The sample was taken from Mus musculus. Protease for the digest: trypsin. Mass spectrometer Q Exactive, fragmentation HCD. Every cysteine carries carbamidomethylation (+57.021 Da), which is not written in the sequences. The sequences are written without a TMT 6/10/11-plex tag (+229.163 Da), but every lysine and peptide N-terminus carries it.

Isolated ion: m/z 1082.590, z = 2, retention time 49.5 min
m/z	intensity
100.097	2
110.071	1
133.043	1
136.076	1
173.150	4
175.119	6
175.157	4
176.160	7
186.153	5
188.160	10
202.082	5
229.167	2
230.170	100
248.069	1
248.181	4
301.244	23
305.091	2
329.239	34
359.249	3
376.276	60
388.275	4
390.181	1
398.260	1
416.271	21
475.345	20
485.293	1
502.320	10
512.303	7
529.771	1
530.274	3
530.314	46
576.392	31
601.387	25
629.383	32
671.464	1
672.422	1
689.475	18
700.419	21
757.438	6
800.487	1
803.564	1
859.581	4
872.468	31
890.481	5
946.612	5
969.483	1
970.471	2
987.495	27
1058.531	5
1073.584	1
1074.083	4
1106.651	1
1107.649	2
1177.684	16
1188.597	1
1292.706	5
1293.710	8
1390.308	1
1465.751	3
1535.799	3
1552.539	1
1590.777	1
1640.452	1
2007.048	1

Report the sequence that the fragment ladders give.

The precursor at m/z 1082.590, charge 2+, has a neutral mass of 2163.165 Da.

Take water plus a proton (19.018) as the start and read the y series from the C-terminus:
y1 376.276: +357.258 = K(+229.16)
y2 475.345: +99.069 = V
y3 576.392: +101.047 = T
y4 689.475: +113.083 = L/I
y6 859.581: +170.106 = a gap (could be A + V, or G + L/I, in either order)
y7 946.612: +87.031 = S
y8 1106.651: +160.039 = C(+57.02)
y9 1177.684: +71.033 = A
y10 1292.706: +115.022 = a gap consistent with D
y 1535.799: +243.093 = a gap (could be D + Q, or E + N, or G + W, in either order)
Step from the last y ion to MH+: 628.37 = residues left unassigned

The b ladder begins at 1.007 (a proton) and is read from the N-terminus:
b1 329.239: +328.232 = V with the terminal +229.16
b2 416.271: +87.032 = S
b3 530.314: +114.043 = N
b4 629.383: +99.069 = V
b5 700.419: +71.036 = A
b6 757.438: +57.019 = G
b7 872.468: +115.030 = D
b8 987.495: +115.027 = a gap consistent with D
b9 1058.531: +71.036 = A

Sequence with mass gaps: VSNVAGD<gap 115.027>ACS<gap 170.106>LTVK. I and L are not distinguished.

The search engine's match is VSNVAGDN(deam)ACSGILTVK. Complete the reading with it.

The gap of 115.027 is N(deam), calculated 115.027.
The gap of 170.106 is GI, calculated 170.106.
Total: 2163.161 Da calculated, 2163.165 Da from the precursor.

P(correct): 99%
Assignments: imm. C(cam) 133.043, internal SN 202.082, intact tag 230.170, internal CS 248.069, a1 301.244, internal CSG 305.091, b1 329.239, y1-NH3 359.249, y1 376.276, a2 388.275, b2-H2O 398.260, b2 416.271, y2 475.345, a3 502.320, b3-H2O 512.303, b3 530.314, y3 576.392, a4 601.387, b4 629.383, y4-H2O 671.464, a5 672.422, y4 689.475, b5 700.419, b6 757.438, y6 859.581, b7 872.468, y7 946.612, b8-H2O 969.483, b8-NH3 970.471, b8 987.495, b9 1058.531, prec-H2O 2+ 1073.584, prec-NH3 2+ 1074.083, y8 1106.651, y8 isotope 1107.649, y9 1177.684, y10 1292.706, y13 1535.799